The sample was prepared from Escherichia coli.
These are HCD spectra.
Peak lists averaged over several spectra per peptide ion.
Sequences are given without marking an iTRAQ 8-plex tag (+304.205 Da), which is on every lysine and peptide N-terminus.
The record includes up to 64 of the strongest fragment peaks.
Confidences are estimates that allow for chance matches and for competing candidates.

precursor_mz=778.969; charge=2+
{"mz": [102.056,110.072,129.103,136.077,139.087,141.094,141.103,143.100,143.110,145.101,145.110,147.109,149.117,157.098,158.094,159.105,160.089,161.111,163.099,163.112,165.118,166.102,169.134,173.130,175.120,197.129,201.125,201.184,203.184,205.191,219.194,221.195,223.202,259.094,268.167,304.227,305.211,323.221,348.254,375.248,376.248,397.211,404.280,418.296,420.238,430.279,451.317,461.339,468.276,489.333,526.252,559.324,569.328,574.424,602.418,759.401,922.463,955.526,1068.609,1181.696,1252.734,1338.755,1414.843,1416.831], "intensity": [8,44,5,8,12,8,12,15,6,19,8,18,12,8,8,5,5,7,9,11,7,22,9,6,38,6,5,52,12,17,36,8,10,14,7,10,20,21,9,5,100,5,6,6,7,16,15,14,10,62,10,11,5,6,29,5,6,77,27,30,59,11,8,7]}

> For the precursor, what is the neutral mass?
Take the m/z, subtract 1.00728, multiply what remains by 2, and you get 1555.923 Da.

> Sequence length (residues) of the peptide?
The peptide is 12 residues long.

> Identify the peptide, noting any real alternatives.
AIIPVAEEVGVR (0.99)

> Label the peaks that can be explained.
376.248 b1 | 955.526 y9 | 489.333 b2 | 175.120 y1 | 1181.696 y11 | 602.418 b3 | 1068.609 y10 | 305.211 tag ion | 430.279 y4 | 259.094 internal EE | 461.339 a2 | 559.324 y5 | 526.252 internal PVAEE | 169.134 internal PV-CO | 348.254 a1 | 158.094 y1-NH3 | 157.098 internal VG | 102.056 imm E | 268.167 internal PVA | 197.129 internal PV | 574.424 a3 | 397.211 internal PVAE | 759.401 y7 | 129.103 internal VG-CO